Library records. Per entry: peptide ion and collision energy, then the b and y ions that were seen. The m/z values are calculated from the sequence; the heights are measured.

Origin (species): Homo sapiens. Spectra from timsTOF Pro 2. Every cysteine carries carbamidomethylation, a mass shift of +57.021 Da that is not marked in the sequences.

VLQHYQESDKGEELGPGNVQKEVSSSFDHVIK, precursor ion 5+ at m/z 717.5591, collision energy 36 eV
[260.197, 0.36] = y2
[423.229, 0.89] = y7^2
[550.754, 0.54] = b9^2
[611.351, 0.55] = y5
[624.317, 0.75] = y11^2
[641.341, 0.27] = b5
[643.312, 0.69] = b11^2
[688.364, 0.64] = y12^2
[707.833, 0.79] = b12^2
[752.394, 0.07] = y13^2
[758.420, 0.51] = y6
[769.399, 0.33] = b6
[772.355, 0.67] = b13^2
[801.928, 1.00] = y14^2
[828.897, 0.52] = b14^2
[845.452, 0.41] = y7
[857.408, 0.73] = b15^2
[858.949, 0.50] = y15^2
[887.460, 0.61] = y16^2
[898.442, 0.42] = b7
[932.484, 0.42] = y8
[935.987, 0.39] = y17^2
[964.497, 0.52] = y18^2
[991.466, 0.52] = b18^2
[1019.516, 0.53] = y9
[1041.000, 0.58] = b19^2
[1100.501, 0.36] = b9
[1118.584, 0.47] = y10
[1150.082, 0.57] = y21^2
[1247.627, 0.39] = y11
[1375.722, 0.28] = y12

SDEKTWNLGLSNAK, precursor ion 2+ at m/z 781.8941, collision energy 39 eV
[332.109, 0.49] = b3
[419.225, 1.00] = y4
[460.204, 0.50] = b4
[532.309, 0.53] = y5
[561.251, 0.46] = b5
[589.330, 0.44] = y6
[702.414, 0.61] = y7
[747.331, 0.27] = b6
[816.457, 0.71] = y8
[861.374, 0.33] = b7
[974.458, 0.34] = b8
[1002.537, 0.51] = y9
[1031.479, 0.34] = b9
[1103.584, 0.71] = y10
[1144.563, 0.40] = b10
[1345.638, 0.14] = b12
[1416.675, 0.43] = b13

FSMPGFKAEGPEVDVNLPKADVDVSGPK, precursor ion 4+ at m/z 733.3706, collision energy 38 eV
[388.219, 0.61] = y4
[487.287, 0.32] = y5
[508.275, 0.55] = y10^2
[520.222, 0.55] = b5
[556.801, 0.97] = y11^2
[602.314, 0.37] = y6
[701.383, 0.65] = y7
[816.410, 0.43] = y8
[887.447, 0.46] = y9
[968.505, 0.58] = y19^2
[1015.542, 0.45] = y10
[1052.487, 0.07] = b10
[1068.545, 0.20] = y21^2
[1112.595, 1.00] = y11
[1115.546, 0.07] = b21^2
[1225.679, 0.28] = y12

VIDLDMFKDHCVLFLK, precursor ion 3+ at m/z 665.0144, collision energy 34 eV
[260.197, 0.35] = y2
[328.187, 0.30] = b3
[407.265, 0.47] = y3
[520.349, 0.25] = y4
[556.298, 0.35] = b5
[619.418, 0.32] = y5
[653.852, 0.56] = y10^2
[687.813, 0.74] = b11^2
[719.373, 0.66] = y11^2
[776.886, 1.00] = y12^2
[779.448, 0.53] = y6
[833.428, 0.48] = y13^2
[890.942, 0.50] = y14^2
[916.507, 0.60] = y7
[923.965, 0.54] = b15^2
[947.484, 0.45] = y15^2
[1031.534, 0.37] = y8
[1159.629, 0.08] = y9
[1374.618, 0.41] = b11

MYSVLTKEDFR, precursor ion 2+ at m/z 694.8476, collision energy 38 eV
[295.111, 0.32] = b2
[322.187, 0.81] = y2
[382.143, 0.54] = b3
[437.214, 0.40] = y3
[481.212, 0.45] = b4
[566.257, 0.59] = y4
[694.352, 0.52] = y5
[695.343, 1.00] = b6
[795.400, 0.84] = y6
[908.484, 0.39] = y7
[1007.552, 0.16] = y8
[1067.508, 0.50] = b9
[1094.584, 0.36] = y9
[1257.647, 0.25] = y10

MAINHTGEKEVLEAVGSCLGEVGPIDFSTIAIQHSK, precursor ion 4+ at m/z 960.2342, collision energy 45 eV
[371.204, 0.44] = y3
[556.264, 0.43] = b10^2
[605.798, 0.69] = b11^2
[683.383, 0.63] = y6
[725.340, 0.08] = b7
[728.893, 0.64] = y13^2
[796.468, 0.17] = y7
[811.914, 1.00] = b15^2
[840.425, 0.77] = b16^2
[854.383, 0.42] = b8
[897.515, 0.53] = y8
[982.477, 0.39] = b9
[1108.554, 0.27] = y21^2
[1111.520, 0.31] = b10
[1131.616, 0.31] = y10
[1163.064, 0.38] = b22^2
[1210.589, 0.24] = b11
[1246.643, 0.51] = y11
[1513.801, 0.14] = y14

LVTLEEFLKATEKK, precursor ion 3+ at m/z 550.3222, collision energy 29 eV
[275.208, 0.66] = y2
[505.298, 0.23] = y4
[576.335, 0.28] = y5
[668.380, 0.41] = y11^2
[704.430, 0.10] = y6
[718.903, 1.00] = y12^2
[768.438, 0.48] = y13^2
[817.514, 0.31] = y7
[1222.668, 0.16] = y10
[1335.752, 0.26] = y11

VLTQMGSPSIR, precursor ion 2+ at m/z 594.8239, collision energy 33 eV
[314.207, 0.41] = b3
[472.288, 0.39] = y4
[559.320, 0.73] = y5
[573.307, 0.49] = b5
[616.341, 0.48] = y6
[747.382, 1.00] = y7
[875.440, 0.32] = y8
[976.488, 0.58] = y9
[1089.572, 0.39] = y10

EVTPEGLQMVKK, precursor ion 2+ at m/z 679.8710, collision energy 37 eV
[229.118, 0.75] = b2
[275.208, 0.80] = y2
[330.166, 0.91] = b3
[427.219, 0.50] = b4
[633.375, 1.00] = y5
[803.481, 0.52] = y7
[932.523, 0.49] = y8
[1029.576, 0.79] = y9
[1130.624, 0.68] = y10
[1229.692, 0.32] = y11

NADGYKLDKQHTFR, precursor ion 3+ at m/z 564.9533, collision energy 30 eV
[358.136, 0.89] = b4
[408.727, 0.75] = y6^2
[423.235, 0.46] = y3
[522.783, 0.78] = y8^2
[560.294, 0.91] = y4
[567.283, 0.67] = b10^2
[586.830, 0.57] = y9^2
[686.336, 0.41] = b12^2
[688.353, 0.54] = y5
[696.873, 0.62] = y11^2
[754.386, 0.59] = y12^2
[789.905, 1.00] = y13^2
[816.448, 0.07] = y6
[877.405, 0.61] = b8
[931.474, 0.39] = y7
[1005.500, 0.42] = b9
[1044.558, 0.28] = y8
[1172.653, 0.50] = y9

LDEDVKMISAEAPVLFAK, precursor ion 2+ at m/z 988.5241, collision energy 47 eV
[572.256, 1.00] = b5
[700.351, 0.97] = b6
[945.540, 0.89] = y9
[1032.572, 0.94] = y10
[1102.545, 0.62] = b10
[1276.697, 0.83] = y12

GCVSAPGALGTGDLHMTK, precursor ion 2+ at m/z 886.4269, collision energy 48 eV
[379.201, 0.68] = y3
[404.160, 0.68] = b4
[475.197, 0.49] = b5
[516.260, 0.32] = y4
[629.271, 0.64] = b7
[629.344, 0.82] = y5
[700.308, 0.43] = b8
[744.371, 0.50] = y6
[813.392, 0.41] = b9
[870.414, 1.00] = b10
[902.440, 0.40] = y8
[959.461, 0.57] = y9
[1072.546, 0.72] = y10
[1143.583, 0.31] = y11
[1297.657, 0.50] = y13
[1368.694, 0.08] = y14
[1455.726, 0.40] = y15
[1554.794, 0.33] = y16